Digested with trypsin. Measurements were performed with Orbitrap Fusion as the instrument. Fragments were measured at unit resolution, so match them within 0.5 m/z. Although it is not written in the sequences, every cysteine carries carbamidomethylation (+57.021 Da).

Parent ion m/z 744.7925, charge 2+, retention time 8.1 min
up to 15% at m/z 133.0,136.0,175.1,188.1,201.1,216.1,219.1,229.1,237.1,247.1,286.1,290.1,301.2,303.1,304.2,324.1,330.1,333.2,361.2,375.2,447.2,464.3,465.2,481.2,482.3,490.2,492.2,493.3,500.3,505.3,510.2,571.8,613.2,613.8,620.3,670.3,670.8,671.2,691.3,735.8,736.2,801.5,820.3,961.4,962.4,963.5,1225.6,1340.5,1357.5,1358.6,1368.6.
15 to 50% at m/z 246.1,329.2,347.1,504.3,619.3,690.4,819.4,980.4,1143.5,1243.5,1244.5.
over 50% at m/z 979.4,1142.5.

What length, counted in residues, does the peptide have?
The peptide has 12 residues.

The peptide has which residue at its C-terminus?
Residue: arginine (R).

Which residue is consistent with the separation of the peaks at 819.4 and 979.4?
Difference 160.0, in line with cysteine (C) with carbamidomethylation (residue mass 160.0).

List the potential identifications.
MNTYCEADEAER
Confidence in the match: confident

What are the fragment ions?
imm(Y) = 136.0; y1 = 175.1; b2-NH3 = 229.1; b2 = 246.1; y2-H2O = 286.1; y2 = 304.2; b3-H2O = 329.2; b3 = 347.1; y3 = 375.2; y8++ = 490.2; b4-H2O = 492.2; y4 = 504.3; y4 isotope = 505.3; b4 = 510.2; y9++ = 571.8; y10-H2O++ = 613.2; y5 = 619.3; y5 isotope = 620.3; b5 = 670.3; y6 = 690.4; y6 isotope = 691.3; precursor-H2O++ = 735.8; y7-H2O = 801.5; y7 = 819.4; y7 isotope = 820.3; y8-H2O = 961.4; y8-NH3 = 962.4; y8-NH3 isotope = 963.5; y8 = 979.4; y8 isotope = 980.4; y9 = 1142.5; y9 isotope = 1143.5; y10-H2O = 1225.6; y10 = 1243.5; y10 isotope = 1244.5; y11-NH3 = 1340.5; y11 = 1357.5

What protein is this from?
Periplasmic ligand-binding sensor protein (Nmar_0363, A9A475), residues 266 to 277.

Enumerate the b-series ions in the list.
b2, b3, b4 and b5.